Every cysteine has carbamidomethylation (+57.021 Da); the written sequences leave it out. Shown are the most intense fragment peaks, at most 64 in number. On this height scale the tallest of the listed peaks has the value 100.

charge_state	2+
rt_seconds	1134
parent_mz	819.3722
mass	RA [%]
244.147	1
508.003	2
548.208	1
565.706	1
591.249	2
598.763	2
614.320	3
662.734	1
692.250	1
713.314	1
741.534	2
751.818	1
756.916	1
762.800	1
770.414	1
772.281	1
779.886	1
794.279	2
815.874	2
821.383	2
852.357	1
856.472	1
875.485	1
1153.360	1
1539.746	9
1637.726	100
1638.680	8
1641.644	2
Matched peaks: 614.320 y6; 852.357 y8; 1637.726 p
Hits:
1. GASLDGERAS(+79.97)PEAAAR | 55%
Precursor neutral mass: 1636.730 Da

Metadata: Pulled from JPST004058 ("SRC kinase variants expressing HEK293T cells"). organism=Homo sapiens. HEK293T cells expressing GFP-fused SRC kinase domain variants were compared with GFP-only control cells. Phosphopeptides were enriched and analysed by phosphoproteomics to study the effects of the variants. The proteins underwent trypsin digestion.